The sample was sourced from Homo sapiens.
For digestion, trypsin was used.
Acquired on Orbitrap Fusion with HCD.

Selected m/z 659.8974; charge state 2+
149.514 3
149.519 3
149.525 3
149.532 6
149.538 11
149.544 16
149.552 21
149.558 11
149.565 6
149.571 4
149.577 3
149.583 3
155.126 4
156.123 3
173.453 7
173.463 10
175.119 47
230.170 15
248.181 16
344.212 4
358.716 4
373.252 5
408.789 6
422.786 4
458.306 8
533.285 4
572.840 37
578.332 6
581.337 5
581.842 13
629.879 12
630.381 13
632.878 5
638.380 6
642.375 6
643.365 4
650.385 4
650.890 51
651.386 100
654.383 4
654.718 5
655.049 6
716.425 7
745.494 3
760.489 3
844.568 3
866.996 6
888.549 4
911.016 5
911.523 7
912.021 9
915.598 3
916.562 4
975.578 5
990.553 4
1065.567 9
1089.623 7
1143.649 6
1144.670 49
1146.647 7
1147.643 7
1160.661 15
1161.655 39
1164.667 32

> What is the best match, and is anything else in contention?
(tmt)-NSQK(tmt)IDR (90%)

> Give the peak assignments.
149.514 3 n/a
149.519 3 n/a
149.525 3 n/a
149.532 6 n/a
149.538 11 n/a
149.544 16 n/a
149.552 21 n/a
149.558 11 n/a
149.565 6 n/a
149.571 4 n/a
149.577 3 n/a
149.583 3 n/a
155.126 4 n/a
156.123 3 n/a
173.453 7 n/a
173.463 10 n/a
175.119 47 y(1)+
230.170 15 intact tag
248.181 16 n/a
344.212 4 b(1)+
358.716 4 n/a
373.252 5 n/a
408.789 6 n/a
422.786 4 n/a
458.306 8 n/a
533.285 4 n/a
572.840 37 b(6)++
578.332 6 n/a
581.337 5 n/a
581.842 13 n/a
629.879 12 n/a
630.381 13 n/a
632.878 5 n/a
638.380 6 n/a
642.375 6 n/a
643.365 4 n/a
650.385 4 n/a
650.890 51 p-H2O++
651.386 100 p-NH3++
654.383 4 n/a
654.718 5 n/a
655.049 6 n/a
716.425 7 n/a
745.494 3 n/a
760.489 3 y(4)+
844.568 3 n/a
866.996 6 n/a
888.549 4 y(5)+
911.016 5 n/a
911.523 7 n/a
912.021 9 n/a
915.598 3 n/a
916.562 4 b(4)+
975.578 5 y(6)+
990.553 4 n/a
1065.567 9 n/a
1089.623 7 n/a
1143.649 6 n/a
1144.670 49 b(6)+
1146.647 7 n/a
1147.643 7 n/a
1160.661 15 n/a
1161.655 39 n/a
1164.667 32 n/a

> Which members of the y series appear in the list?
y1, y4, y5 and y6.